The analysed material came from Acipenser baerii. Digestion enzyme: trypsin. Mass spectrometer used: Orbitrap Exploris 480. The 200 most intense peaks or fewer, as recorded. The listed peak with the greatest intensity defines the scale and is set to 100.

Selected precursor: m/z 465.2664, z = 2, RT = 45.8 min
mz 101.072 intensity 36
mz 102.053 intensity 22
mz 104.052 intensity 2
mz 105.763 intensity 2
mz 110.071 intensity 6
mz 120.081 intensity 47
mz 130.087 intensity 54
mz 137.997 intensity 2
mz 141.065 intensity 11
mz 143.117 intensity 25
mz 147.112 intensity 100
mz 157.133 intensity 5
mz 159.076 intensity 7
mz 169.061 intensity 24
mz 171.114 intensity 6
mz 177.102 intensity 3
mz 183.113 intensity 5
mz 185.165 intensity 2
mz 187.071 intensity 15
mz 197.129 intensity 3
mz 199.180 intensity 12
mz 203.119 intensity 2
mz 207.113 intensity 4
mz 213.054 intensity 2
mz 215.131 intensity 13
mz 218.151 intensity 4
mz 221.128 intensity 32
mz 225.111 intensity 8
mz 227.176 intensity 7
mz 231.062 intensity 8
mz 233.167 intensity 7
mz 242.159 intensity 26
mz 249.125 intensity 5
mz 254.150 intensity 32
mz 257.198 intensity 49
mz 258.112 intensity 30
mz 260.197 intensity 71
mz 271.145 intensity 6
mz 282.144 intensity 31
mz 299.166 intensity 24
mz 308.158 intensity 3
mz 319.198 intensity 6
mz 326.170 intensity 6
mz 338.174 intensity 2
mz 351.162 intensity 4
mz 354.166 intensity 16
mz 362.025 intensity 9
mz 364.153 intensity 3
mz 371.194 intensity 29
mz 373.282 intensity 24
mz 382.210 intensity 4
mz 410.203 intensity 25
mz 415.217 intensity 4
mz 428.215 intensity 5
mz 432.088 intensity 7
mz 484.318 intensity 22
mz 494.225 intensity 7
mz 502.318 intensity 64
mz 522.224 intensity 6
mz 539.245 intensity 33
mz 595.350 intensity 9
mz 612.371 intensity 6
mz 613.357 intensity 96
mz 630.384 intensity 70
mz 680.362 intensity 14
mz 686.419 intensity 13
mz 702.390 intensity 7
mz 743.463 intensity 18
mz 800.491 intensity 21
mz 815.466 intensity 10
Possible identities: {"EGLQEILK": "confident, 99%"}
PTMs: none; Theoretical neutral mass: 928.5229 Da; Cleavage: one end was not made by the enzyme
Matched peaks: 101.072 [immonium Q], 130.087 [y1-NH3], 143.117 [GL-CO internal], 147.112 [y1], 159.076 [a2], 169.061 [b2-H2O], 171.114 [GL internal], 187.071 [b2], 199.180 [IL-CO internal], 227.176 [IL internal], 260.197 [y2], 282.144 [b3-H2O], 371.194 [LQE internal], 373.282 [y3], 410.203 [b4-H2O], 428.215 [b4], 484.318 [y4-H2O], 502.318 [y4], 539.245 [b5-H2O], 612.371 [y5-H2O], 613.357 [y5-NH3], 630.384 [y5], 743.463 [y6], 800.491 [y7]